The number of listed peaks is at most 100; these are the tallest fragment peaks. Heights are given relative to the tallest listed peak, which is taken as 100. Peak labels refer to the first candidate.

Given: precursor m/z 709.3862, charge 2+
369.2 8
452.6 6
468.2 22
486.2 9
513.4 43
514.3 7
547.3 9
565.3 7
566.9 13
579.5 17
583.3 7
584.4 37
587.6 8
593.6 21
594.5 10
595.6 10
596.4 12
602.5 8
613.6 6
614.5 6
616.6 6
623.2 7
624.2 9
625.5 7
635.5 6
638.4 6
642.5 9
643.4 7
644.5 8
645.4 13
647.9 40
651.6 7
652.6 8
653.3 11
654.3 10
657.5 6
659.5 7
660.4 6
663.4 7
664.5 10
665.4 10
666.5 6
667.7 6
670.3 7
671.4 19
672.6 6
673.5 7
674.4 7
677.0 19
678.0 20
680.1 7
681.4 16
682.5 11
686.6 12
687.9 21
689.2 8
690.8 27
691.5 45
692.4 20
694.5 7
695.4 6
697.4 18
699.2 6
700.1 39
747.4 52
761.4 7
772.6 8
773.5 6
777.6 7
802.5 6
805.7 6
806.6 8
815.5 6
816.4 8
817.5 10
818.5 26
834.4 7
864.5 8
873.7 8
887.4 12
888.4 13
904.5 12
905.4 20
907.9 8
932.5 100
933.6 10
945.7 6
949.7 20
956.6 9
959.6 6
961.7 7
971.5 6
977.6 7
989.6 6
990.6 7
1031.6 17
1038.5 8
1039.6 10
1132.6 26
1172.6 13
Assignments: 513.4 is y_5, 584.4 is y_6 +A, 747.4 is y_7 +Y, 818.5 is y_8 +A, 932.5 is y_9 +N, 1031.6 is y_10 +V, 1132.6 is y_11 +T, 566.9 is y_11++, 486.2 is b_5, 671.4 is b_7 +NA, 834.4 is b_8 +Y, 905.4 is b_9 +A, 1172.6 is b_12 +PGI, 369.2 is b_4-H2O, 468.2 is b_5-H2O, 583.3 is b_6-NH3, 653.3 is b_7-H2O, 816.4 is b_8-H2O, 887.4 is b_9-H2O, 888.4 is b_9-NH3, 700.1 is p-H2O++, 514.3 is y_5 iso1, 933.6 is y_9 iso1
Candidate peptides:
- DGITVNAYAPGIVK, probability 99%
Formula: C64H104N16O20; Bonds covered: 8 of 13; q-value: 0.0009

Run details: The protease here was trypsin. These are CID spectra acquired on LTQ Orbitrap Velos. Fragment tolerance: 0.5 m/z.